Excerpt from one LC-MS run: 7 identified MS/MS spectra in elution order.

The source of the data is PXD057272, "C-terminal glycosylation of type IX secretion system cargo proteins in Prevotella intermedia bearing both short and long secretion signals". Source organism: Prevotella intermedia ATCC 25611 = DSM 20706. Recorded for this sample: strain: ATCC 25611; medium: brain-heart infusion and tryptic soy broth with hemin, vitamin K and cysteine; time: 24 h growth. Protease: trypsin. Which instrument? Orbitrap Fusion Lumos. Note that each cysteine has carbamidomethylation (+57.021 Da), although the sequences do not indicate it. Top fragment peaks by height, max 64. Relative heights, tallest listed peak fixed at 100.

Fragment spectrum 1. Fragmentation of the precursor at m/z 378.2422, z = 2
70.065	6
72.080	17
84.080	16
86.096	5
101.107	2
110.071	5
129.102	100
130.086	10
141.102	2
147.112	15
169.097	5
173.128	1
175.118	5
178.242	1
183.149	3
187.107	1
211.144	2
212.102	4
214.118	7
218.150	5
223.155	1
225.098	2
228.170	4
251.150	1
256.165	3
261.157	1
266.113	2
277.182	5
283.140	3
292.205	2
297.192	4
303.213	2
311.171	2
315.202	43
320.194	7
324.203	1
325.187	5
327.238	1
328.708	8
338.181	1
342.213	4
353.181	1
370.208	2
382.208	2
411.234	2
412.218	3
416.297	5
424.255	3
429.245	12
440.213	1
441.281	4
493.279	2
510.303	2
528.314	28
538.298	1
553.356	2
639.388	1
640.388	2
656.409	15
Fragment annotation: 147.112 [y1 +K], 218.150 [y2 +A], 315.202 [y3 +P], 429.245 [y4 +N], 528.314 [y5 +V], 656.409 [y6 +K], 328.708 [y6^2], 228.170 [b2 +VK], 327.238 [b3 +V], 441.281 [b4 +N], 129.102 [y1-H2O], 130.086 [y1-NH3], 297.192 [y3-H2O], 411.234 [y4-H2O], 412.218 [y4-NH3], 639.388 [y6-NH3], 320.194 [y6-NH3^2], 211.144 [b2-NH3], 424.255 [b4-NH3], 261.157 [b5-NH3^2], 141.102 [PA-CO internal], 169.097 [PA internal], 212.102 [NP internal], 214.118 [VN internal], 283.140 [NPA internal], 311.171 [VNP internal], 342.213 [KVN internal], 382.208 [VNPA internal], 70.065 [imm(P)], 72.080 [imm(V)], 84.080 [imm(K-NH3)], 101.107 [imm(K)]
Peptide call: VKVNPAK
Estimated confidence: almost certain
Error: -0.4 ppm

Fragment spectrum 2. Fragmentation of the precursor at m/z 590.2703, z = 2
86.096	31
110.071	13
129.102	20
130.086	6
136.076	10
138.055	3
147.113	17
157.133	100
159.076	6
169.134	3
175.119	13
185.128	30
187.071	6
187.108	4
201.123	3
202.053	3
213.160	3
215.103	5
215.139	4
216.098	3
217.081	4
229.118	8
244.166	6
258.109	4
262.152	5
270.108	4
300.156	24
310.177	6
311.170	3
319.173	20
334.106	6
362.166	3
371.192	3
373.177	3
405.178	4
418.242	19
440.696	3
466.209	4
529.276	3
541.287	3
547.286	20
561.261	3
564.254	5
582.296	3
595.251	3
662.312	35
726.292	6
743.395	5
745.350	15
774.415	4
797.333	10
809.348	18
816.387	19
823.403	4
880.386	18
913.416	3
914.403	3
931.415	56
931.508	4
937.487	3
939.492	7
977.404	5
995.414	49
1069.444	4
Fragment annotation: 175.119 [y1 +R], 262.152 [y2 +S], 319.173 [y3 +G], 418.242 [y4 +V], 547.286 [y5 +E], 662.312 [y6 +D], 809.348 [y7 +M[Oxidation]], 405.178 [y7^2], 880.386 [y8 +A], 440.696 [y8^2], 995.414 [y9 +D], 185.128 [b2 +AI], 300.156 [b3 +D], 371.192 [b4 +A], 529.276 [y5-H2O], 745.350 [y7-CH4SO], 373.177 [y7-CH4SO^2], 816.387 [y8-CH4SO], 931.415 [y9-CH4SO], 977.404 [y9-H2O], 157.133 [a2], 159.076 [DA-CO internal], 187.071 [DA internal], 201.123 [ID-CO internal], 229.118 [ID internal], 334.106 [DAM[Oxidation] internal], 86.096 [imm(L/I)]
Peptide call: AIDAM[Oxidation]DEVGSR
Estimated confidence: almost certain
Error: +1.9 ppm

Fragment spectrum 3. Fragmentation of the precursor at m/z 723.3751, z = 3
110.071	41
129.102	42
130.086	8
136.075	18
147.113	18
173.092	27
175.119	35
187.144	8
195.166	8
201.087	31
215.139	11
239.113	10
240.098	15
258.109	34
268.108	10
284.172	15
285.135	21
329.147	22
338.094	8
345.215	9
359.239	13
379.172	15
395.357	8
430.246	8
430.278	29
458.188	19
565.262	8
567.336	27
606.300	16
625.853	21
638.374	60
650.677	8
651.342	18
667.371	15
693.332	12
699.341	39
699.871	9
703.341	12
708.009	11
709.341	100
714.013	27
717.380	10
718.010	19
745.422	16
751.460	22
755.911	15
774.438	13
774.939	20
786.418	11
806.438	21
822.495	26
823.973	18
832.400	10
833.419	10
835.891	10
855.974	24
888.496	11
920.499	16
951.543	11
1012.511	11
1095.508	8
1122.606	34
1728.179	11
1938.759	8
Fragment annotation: 175.119 [y1 +R], 359.239 [y3 +AI], 430.278 [y4 +A], 567.336 [y5 +H], 284.172 [y5^2], 638.374 [y6 +A], 751.460 [y7 +I], 822.495 [y8 +A], 951.543 [y9 +E], 1122.606 [y11 +GN], 625.853 [y12^2 +K], 755.911 [y14^2 +LM[Oxidation]], 806.438 [y15^2 +T], 855.974 [y16^2 +V], 920.499 [y17^2 +E], 201.087 [b2 +AE], 329.147 [b3 +Q], 458.188 [b4 +E], 709.341 [b13^2], 774.438 [y15-CH4SO^2], 823.973 [y16-CH4SO^2], 888.496 [y17-CH4SO^2], 173.092 [a2], 717.380 [parent-H2O^3], 187.144 [TL-CO internal], 215.139 [TL internal], 240.098 [EQ-H2O internal], 258.109 [EQ internal], 110.071 [imm(H)], 774.939 [y15-CH4SO^2 M+1]
Peptide call: AEQEVTLM[Oxidation]KGNEAIAHAAIR
Estimated confidence: almost certain
Error: -1.0 ppm

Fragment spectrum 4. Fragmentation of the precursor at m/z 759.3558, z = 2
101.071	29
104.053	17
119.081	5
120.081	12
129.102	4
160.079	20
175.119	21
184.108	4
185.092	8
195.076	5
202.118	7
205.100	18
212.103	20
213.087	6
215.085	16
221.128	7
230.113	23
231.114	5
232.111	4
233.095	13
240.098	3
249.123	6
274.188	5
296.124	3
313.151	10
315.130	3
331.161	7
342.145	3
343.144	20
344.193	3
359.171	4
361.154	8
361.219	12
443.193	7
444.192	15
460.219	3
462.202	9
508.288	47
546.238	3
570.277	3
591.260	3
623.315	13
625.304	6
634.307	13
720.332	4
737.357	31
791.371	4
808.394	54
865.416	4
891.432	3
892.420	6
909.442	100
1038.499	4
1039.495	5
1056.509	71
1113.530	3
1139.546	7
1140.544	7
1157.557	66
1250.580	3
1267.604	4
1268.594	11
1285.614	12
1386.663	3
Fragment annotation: 175.119 [y1 +R], 274.188 [y2 +V], 361.219 [y3 +S], 508.288 [y4 +F], 623.315 [y5 +D], 737.357 [y6 +N], 808.394 [y7 +A], 909.442 [y8 +T], 1056.509 [y9 +F], 1157.557 [y10 +T], 1285.614 [y11 +Q], 1386.663 [y12 +T], 233.095 [b2 +MT], 361.154 [b3 +Q], 462.202 [b4 +T], 344.193 [y3-NH3], 720.332 [y6-NH3], 791.371 [y7-NH3], 891.432 [y8-H2O], 892.420 [y8-NH3], 1038.499 [y9-H2O], 1139.546 [y10-H2O], 570.277 [y10-H2O^2], 1267.604 [y11-H2O], 1268.594 [y11-NH3], 634.307 [y11-H2O^2], 215.085 [b2-H2O], 343.144 [b3-H2O], 444.192 [b4-H2O], 591.260 [b5-H2O], 205.100 [a2], 202.118 [TQ-CO internal], 212.103 [TQ-H2O internal], 221.128 [TF-CO internal], 230.113 [TQ internal], 231.114 [TF-H2O internal], 249.123 [TF internal], 313.151 [TQT-H2O internal], 331.161 [TQT internal], 101.071 [imm(Q)], 104.053 [imm(M)], 120.081 [imm(F)], 1039.495 [y9-H2O M+1], 1140.544 [y10-H2O M+1]
Peptide call: MTQTFTANDFSVR
Estimated confidence: almost certain
Error: -0.6 ppm

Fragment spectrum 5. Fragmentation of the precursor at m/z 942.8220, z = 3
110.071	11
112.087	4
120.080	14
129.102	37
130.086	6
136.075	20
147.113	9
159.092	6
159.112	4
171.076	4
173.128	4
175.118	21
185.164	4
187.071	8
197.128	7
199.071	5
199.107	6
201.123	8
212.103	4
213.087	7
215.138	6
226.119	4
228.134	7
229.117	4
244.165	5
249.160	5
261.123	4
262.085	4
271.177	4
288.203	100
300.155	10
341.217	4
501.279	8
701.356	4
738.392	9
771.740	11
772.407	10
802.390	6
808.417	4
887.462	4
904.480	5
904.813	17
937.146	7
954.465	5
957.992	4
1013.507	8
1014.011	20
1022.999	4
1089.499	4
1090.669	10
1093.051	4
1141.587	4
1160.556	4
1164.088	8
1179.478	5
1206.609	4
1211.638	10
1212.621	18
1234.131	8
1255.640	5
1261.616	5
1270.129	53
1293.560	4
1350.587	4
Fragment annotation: 175.118 [y1 +R], 288.203 [y2 +I], 701.356 [y6], 887.462 [y8 +SV], 1211.638 [y11 +PNI], 904.480 [y24^3], 187.071 [b2 +DA], 300.155 [b3 +I], 808.417 [b14^2], 1014.011 [b18^2], 1164.088 [b21^2 +VSN], 1212.621 [b22^2 +P], 1270.129 [b23^2 +D], 271.177 [y2-NH3], 1255.640 [y22-NH3^2], 1261.616 [b23-NH3^2], 937.146 [parent-NH3^3], 173.128 [IS-CO internal], 201.123 [IS internal], 212.103 [PN internal], 213.087 [PD internal], 228.134 [NI internal], 229.117 [DI internal], 112.087 [imm(R-NH3)], 120.080 [imm(F)], 904.813 [y24^3 M+1]
Peptide call: DAIVDQFRENTGIRPNISVSNPDIR
Estimated confidence: highly likely
Error: +0.8 ppm

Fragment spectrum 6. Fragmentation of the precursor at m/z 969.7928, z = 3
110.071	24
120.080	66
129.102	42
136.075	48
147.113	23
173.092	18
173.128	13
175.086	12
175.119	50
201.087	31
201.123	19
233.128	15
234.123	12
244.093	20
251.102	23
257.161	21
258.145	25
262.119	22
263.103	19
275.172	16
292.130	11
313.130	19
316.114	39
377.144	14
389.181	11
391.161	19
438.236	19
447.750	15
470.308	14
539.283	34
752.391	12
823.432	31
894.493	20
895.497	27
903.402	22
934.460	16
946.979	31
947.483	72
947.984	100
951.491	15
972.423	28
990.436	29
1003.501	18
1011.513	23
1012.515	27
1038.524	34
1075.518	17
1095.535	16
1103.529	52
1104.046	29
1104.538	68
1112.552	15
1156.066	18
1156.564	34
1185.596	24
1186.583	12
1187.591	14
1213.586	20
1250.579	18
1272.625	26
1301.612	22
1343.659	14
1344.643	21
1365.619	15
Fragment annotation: 147.113 [y1 +K], 275.172 [y2 +Q], 438.236 [y3 +Y], 539.283 [y4 +T], 823.432 [y7 +GNI], 951.491 [y8 +Q], 1038.524 [y9 +S], 1185.596 [y10 +F], 1272.625 [y11 +S], 1343.659 [y12 +A], 244.093 [b3 +ADG], 903.402 [b9], 990.436 [b10 +S], 1250.579 [b12 +IF], 1365.619 [b13 +D], 129.102 [y1-H2O], 257.161 [y2-H2O], 258.145 [y2-NH3], 934.460 [y8-NH3], 972.423 [b10-H2O], 1186.583 [b12-CH4SO], 1301.612 [b13-CH4SO], 391.161 [FDQ internal], 120.080 [imm(F)], 136.075 [imm(Y)], 1187.591 [b12-CH4SO M+1]
Peptide call: ADGGM[Oxidation]RDALSIFDQAASFSQGNITYQK
Estimated confidence: almost certain
Error: +2.1 ppm; Taxon: Prevotella intermedia

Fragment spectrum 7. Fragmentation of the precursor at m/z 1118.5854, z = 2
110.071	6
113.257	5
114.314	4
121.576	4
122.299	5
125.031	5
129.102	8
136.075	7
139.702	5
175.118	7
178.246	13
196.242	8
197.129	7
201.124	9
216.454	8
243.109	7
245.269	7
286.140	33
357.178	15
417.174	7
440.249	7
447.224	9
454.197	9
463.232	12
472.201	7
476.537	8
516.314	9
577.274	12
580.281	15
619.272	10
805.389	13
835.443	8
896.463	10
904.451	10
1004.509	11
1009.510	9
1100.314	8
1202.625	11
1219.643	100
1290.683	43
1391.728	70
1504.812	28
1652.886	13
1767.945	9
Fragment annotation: 175.118 [y1 +R], 580.281 [y4 +NYQ], 1009.510 [y8], 1219.643 [y10 +PI], 1290.683 [y11 +A], 1391.728 [y12 +T], 1504.812 [y13 +I], 286.140 [b3 +IGD], 1202.625 [y10-NH3], 201.124 [SL internal], 357.178 [GDLA internal], 440.249 [PIQT internal], 447.224 [LADF internal], 136.075 [imm(Y)]
Peptide call: IGDLADFITAPIQTSLNYQR
Estimated confidence: highly likely
Error: +1.2 ppm